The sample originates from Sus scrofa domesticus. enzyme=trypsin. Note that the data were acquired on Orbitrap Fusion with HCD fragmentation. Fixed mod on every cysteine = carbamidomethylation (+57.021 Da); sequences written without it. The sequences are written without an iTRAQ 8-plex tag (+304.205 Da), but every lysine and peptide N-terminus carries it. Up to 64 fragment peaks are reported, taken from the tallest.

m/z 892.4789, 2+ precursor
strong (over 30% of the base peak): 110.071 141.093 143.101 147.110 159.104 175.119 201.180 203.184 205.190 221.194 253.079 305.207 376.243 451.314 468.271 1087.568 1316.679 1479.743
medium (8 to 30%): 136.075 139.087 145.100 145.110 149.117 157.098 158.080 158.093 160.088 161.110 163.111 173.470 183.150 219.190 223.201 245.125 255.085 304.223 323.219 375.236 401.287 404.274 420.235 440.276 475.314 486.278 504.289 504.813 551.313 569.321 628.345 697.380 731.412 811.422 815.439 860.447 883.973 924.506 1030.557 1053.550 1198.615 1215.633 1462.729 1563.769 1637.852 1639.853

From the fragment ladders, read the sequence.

The precursor, m/z 892.4789 with charge state 2+, has neutral mass 1782.943 Da.

y ions, from the C-terminus, starting at water plus a proton (19.018):
y1 175.119: +156.101 = R
y3 375.236: +200.117 = a gap that may be L/I + S, or T + V (this step gives no order)
y? 731.412: +356.176 = a stretch that the mass alone does not identify
y? 860.447: +129.035 = E
y? 1030.557: +170.110 = a gap that may be A + V, or G + L/I (this step gives no order)
y? 1087.568: +57.011 = G
y? 1215.633: +128.065 = Q
y? 1316.679: +101.046 = T
From the last y ion to the whole peptide (MH+): 467.27 = Y with the terminal +304.21

Starting from a proton (1.007), the b series reads from the N-terminus:
b1 468.271: +467.264 = Y with the terminal +304.21
b2 569.321: +101.050 = T
b3 697.380: +128.059 = Q
b? 811.422: +114.042 = possibly N, or G + G
b? 924.506: +113.084 = L/I
b? 1053.550: +129.044 = E

Given the precursor mass, the b ion at 811.422 and the y ion at 1030.557 break bonds that are 57.02 apart: G

Sequence with mass gaps: YTQGGLE[gap 356.176][gap 200.117]R. Any L could be I.

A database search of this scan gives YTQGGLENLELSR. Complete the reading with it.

Gap 356.176 -> NLE (356.170)
Gap 200.117 -> LS (200.116)
The peptide's calculated mass is 1782.942 Da.

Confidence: 99%
Labelled peaks:
  136.075 immonium Y
  158.093 y1-NH3
  175.119 y1
  245.125 y2-NH3
  375.236 y3
  440.276 a1
  468.271 b1
  551.313 b2-H2O
  569.321 b2
  697.380 b3
  731.412 y6
  811.422 b5
  860.447 y7
  883.973 precursor-NH3^2+
  924.506 b6
  1030.557 y9
  1053.550 b7
  1087.568 y10
  1198.615 y11-NH3
  1215.633 y11
  1316.679 y12